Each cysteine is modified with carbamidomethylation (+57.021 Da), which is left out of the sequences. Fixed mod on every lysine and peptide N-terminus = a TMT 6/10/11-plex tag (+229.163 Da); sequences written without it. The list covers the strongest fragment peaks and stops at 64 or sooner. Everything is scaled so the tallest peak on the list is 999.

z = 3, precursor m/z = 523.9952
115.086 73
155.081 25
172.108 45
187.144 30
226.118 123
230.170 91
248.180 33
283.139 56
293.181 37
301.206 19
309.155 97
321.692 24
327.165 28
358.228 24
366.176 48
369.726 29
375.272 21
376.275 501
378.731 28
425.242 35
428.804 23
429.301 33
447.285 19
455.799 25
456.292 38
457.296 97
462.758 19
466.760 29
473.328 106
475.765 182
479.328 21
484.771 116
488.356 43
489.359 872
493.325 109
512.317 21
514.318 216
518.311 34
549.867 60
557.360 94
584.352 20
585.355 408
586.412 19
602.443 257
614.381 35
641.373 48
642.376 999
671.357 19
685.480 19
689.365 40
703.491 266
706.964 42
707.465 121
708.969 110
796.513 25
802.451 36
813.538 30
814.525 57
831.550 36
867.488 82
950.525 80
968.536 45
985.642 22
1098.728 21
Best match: AGVGAGPQTLIK, almost certain
Mods: only the fixed ones
Chemical formula: C65[13C]8H126N16[15N]2O19
Calculated mass: 1568.9656 Da
Intensity explained: 73%
Bond coverage: 11 of 11
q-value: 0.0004
Protein: Uncharacterized protein (CTHT_0071830, G0SFR4)
Measured neutral mass: 1568.964 Da
Peak labels:
115.086 73 none
155.081 25 GP internal
172.108 45 none
187.144 30 none
226.118 123 PQ internal
230.170 91 whole tag
248.180 33 none
283.139 56 GPQ internal
293.181 37 none
301.206 19 b1
309.155 97 PQT-H2O internal
321.692 24 none
327.165 28 PQT internal
358.228 24 b2
366.176 48 none
369.726 29 none
375.272 21 none
376.275 501 y1
378.731 28 none
425.242 35 none
428.804 23 none
429.301 33 a3
447.285 19 none
455.799 25 y6-H2O(2+)
456.292 38 y6-NH3(2+)
457.296 97 b3
462.758 19 none
466.760 29 none
473.328 106 none
475.765 182 none
479.328 21 none
484.771 116 none
488.356 43 none
489.359 872 y2
493.325 109 none
512.317 21 none
514.318 216 b4
518.311 34 none
549.867 60 none
557.360 94 a5
584.352 20 none
585.355 408 b5
586.412 19 none
602.443 257 y3
614.381 35 a6
641.373 48 none
642.376 999 b6
671.357 19 none
685.480 19 y4-H2O
689.365 40 none
703.491 266 y4
706.964 42 none
707.465 121 none
708.969 110 none
796.513 25 none
802.451 36 none
813.538 30 y5-H2O
814.525 57 y5-NH3
831.550 36 y5
867.488 82 b8
950.525 80 b9-H2O
968.536 45 b9
985.642 22 none
1098.728 21 none

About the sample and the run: Origin (species): Thermochaetoides thermophila. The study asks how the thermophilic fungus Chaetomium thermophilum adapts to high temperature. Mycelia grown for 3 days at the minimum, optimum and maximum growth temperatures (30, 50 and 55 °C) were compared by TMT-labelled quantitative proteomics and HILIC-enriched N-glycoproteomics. Conditions of this sample: strain: CGMCC 3.17990; material: mycelium; medium: CCM medium; time: 3 days growth; temperature: 30, 50 and 55 °C mixed in one TMT set; fraction: 2. The protease here was trypsin. Run on Q Exactive Plus, fragmented with HCD.